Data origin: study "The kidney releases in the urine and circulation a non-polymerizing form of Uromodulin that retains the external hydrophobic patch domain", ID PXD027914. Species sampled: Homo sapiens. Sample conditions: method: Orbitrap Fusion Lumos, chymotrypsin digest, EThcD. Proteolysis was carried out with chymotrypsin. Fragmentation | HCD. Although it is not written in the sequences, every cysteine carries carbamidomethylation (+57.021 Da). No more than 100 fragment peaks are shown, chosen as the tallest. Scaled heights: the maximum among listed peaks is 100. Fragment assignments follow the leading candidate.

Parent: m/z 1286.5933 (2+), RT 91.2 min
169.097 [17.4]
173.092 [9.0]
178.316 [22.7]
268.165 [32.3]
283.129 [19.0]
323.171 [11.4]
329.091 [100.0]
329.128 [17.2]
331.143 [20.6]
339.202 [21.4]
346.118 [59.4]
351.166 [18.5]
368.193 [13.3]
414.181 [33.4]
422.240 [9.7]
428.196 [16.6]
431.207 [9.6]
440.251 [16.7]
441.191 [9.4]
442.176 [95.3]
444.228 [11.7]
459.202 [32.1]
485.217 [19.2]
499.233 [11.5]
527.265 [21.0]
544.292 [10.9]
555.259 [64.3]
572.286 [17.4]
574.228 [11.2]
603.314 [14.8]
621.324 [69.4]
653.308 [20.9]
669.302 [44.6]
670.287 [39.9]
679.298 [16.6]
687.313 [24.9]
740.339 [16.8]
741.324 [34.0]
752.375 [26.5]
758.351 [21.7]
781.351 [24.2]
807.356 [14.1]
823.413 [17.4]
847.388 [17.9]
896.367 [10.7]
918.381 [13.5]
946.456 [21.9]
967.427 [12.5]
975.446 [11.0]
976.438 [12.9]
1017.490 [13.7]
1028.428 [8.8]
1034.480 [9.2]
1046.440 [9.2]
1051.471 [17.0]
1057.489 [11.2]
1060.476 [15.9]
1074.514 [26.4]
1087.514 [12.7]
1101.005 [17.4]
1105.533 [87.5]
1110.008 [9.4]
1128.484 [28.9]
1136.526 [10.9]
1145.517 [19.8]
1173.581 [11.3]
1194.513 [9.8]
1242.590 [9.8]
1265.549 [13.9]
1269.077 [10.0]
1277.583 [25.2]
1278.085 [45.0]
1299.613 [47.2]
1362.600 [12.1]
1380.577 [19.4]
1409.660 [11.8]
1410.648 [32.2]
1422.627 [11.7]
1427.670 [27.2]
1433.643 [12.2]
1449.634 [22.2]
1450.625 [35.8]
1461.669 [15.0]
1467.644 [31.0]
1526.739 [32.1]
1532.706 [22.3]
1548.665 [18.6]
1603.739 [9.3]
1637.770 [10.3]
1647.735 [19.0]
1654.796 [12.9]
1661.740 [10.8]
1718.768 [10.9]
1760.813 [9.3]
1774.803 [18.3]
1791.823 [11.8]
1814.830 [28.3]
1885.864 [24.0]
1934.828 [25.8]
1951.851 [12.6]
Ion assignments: 169.097 is int. PA, 173.092 is int. AT, 268.165 is int. PAV, 283.129 is y2, 329.091 is b3-NH3, 329.128 is int. CPA, 331.143 is int. GCL, 339.202 is int. PAVA, 346.118 is b3, 428.196 is int. GLCP, 431.207 is a4, 440.251 is int. PAVAT, 441.191 is b4-H2O, 442.176 is b4-NH3, 444.228 is int. GCLL, 459.202 is b4, 485.217 is int. PGGLC, 544.292 is a5, 555.259 is b5-NH3, 572.286 is b5, 603.314 is y6-H2O, 621.324 is y6, 669.302 is b6-H2O, 670.287 is b6-NH3, 687.313 is b6, 740.339 is b7-H2O, 741.324 is b7-NH3, 758.351 is b7, 781.351 is y7, 918.381 is b8, 967.427 is b18-H2O^2, 976.438 is b18^2, 1028.428 is b9-H2O, 1046.440 is b9, 1051.471 is b20-H2O^2, 1057.489 is y20^2, 1060.476 is b20^2, 1087.514 is y11-H2O, 1101.005 is b21-H2O^2, 1105.533 is y11, 1110.008 is b21^2, 1128.484 is b10-NH3, 1136.526 is b22-H2O^2, 1242.590 is y12, 1277.583 is precursor-H2O^2, 1278.085 is precursor-NH3^2, 1299.613 is y13, 1409.660 is y14-H2O, 1410.648 is y14-NH3, 1427.670 is y14, 1449.634 is b13-H2O, 1450.625 is b13-NH3, 1467.644 is b13, 1526.739 is y15, 1637.770 is y16-NH3, 1654.796 is y16, 1774.803 is b17-NH3, 1791.823 is b17, 1814.830 is y17, 1885.864 is y18, 1934.828 is b18-NH3, 1951.851 is b18
Match: QGCLLDACQVQGHPGGLCPAVATY
Probability: 99%
Modifications: only the fixed ones; Calculated mass: 2571.1668 Da; Precursor mass error: +2.0 ppm; Matched intensity: 73%; Backbone bonds with an ion: 16 of 23; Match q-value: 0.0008; Source protein: IgGFc-binding protein (FCGBP, Q9Y6R7); Protein's organism: Homo sapiens